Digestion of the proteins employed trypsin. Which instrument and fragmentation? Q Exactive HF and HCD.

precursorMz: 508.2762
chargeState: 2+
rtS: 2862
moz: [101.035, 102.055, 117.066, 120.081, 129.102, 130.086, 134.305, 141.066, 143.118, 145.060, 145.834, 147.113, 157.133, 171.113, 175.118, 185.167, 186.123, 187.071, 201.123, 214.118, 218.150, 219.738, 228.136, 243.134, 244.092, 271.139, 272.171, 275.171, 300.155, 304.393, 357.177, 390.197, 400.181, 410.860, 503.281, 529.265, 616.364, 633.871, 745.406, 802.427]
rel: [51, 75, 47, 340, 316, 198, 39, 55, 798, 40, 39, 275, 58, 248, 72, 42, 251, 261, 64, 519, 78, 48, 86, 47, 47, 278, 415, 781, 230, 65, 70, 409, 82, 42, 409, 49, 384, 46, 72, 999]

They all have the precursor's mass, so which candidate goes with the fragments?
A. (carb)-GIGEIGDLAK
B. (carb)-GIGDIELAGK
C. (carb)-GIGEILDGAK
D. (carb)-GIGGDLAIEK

It is C, (carb)-GIGEILDGAK. The matched b and y ions number 10 for A, 7 for B, 12 for C and 6 for D.

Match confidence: highly likely
Assigned peaks: 147.113 y1, 218.150 y2, 275.171 y3, 390.197 y4, 503.281 y5, 616.364 y6, 745.406 y7, 802.427 y8, 101.035 b1, 214.118 b2, 271.139 b3, 400.181 b4, 129.102 y1-18, 130.086 y1-17, 201.123 y2-17, 186.123 a2, 143.118 int. IG-28, 171.113 int. IG, 187.071 int. GE, 243.134 int. EI, 244.092 int. DGA, 300.155 int. IGE, 357.177 int. LDGA, 102.055 E immonium